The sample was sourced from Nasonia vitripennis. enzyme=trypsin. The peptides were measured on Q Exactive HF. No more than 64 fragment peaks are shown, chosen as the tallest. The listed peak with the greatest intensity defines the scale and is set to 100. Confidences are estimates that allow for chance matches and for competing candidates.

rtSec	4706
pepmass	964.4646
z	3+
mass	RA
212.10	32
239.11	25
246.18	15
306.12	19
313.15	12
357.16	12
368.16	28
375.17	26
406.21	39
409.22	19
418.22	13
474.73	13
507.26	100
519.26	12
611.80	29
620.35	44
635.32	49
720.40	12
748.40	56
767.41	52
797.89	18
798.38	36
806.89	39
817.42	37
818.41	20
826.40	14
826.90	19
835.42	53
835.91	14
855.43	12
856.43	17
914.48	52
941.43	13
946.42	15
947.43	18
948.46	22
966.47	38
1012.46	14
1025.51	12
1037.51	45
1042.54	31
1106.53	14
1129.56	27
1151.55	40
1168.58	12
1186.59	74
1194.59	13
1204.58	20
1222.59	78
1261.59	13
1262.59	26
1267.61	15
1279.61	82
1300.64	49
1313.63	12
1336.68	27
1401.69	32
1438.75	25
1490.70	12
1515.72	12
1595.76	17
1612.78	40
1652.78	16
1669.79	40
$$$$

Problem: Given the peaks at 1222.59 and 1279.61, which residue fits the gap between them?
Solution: The two peaks differ by 57.02; this matches glycine (G), residue mass 57.02.

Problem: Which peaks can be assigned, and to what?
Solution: 246.18 [y2], 406.21 [y3], 507.26 [y4], 620.35 [y5], 767.41 [y6], 914.48 [y7], 1042.54 [y8], 1129.56 [y9], 1186.59 [y10], 1300.64 [y11], 1401.69 [y12], 1515.72 [y13], 1612.78 [y14], 806.89 [y14++], 1669.79 [y15], 239.11 [b2], 368.16 [b3], 635.32 [b6], 748.40 [b7], 835.42 [b8], 418.22 [b8++], 966.47 [b9], 1037.51 [b10], 519.26 [b10++], 1151.55 [b11], 1222.59 [b12], 611.80 [b12++], 1279.61 [b13], 1490.70 [b15], 1025.51 [y8-NH3], 1168.58 [y10-H2O], 1595.76 [y14-NH3], 797.89 [y14-H2O++], 798.38 [y14-NH3++], 1652.78 [y15-NH3], 826.40 [y15-H2O++], 826.90 [y15-NH3++], 817.42 [b8-H2O], 409.22 [b8-H2O++], 948.46 [b9-H2O], 474.73 [b9-H2O++], 1204.58 [b12-H2O], 1261.59 [b13-H2O], 1262.59 [b13-NH3], 720.40 [a7], 1194.59 [a12], 212.10 [internal PN], 313.15 [internal PNT]

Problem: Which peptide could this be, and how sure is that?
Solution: HTEPGILSMANAGPNTNGSQFFITC(cam)VK (firm)

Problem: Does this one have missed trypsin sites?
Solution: Count: 0.

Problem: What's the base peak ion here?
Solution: The m/z 507.26 peak is y4, meaning the last 4 residues (TCVK), charge 1+.